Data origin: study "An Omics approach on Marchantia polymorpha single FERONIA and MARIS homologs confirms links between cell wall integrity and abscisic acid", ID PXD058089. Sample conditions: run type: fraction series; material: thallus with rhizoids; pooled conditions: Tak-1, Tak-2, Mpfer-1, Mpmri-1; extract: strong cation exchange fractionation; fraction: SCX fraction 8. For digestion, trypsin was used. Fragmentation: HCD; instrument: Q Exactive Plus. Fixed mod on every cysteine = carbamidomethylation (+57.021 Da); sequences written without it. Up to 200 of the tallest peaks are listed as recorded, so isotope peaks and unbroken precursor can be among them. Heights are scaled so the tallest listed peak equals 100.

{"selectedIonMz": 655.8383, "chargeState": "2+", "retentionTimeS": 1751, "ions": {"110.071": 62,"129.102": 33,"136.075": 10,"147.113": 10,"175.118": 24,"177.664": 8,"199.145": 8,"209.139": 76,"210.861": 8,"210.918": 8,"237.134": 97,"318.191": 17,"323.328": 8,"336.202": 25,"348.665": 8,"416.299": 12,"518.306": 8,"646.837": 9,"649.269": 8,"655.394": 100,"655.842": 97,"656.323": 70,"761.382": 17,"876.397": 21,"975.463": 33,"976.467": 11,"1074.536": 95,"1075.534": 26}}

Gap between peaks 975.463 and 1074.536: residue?
A gap of 99.073 fits valine (V), residue mass 99.068.

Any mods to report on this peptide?
Yep: deamidation on N5.

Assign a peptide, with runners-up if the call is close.
HVVVN[+0.9840]DDDLKR
Probability: 98%

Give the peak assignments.
175.118 y(1), 416.299 y(3), 761.382 y(6), 876.397 y(7), 975.463 y(8), 1074.536 y(9), 237.134 b(2), 336.202 b(3), 318.191 b(3)-H2O, 209.139 a(2), 646.837 precursor-H2O(2+), 199.145 int. VV, 110.071 imm H, 976.467 y(8) iso1, 1075.534 y(9) iso1

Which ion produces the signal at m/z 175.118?
The signal at m/z 175.118 corresponds to y(1), namely the last residue (R), charge 1+.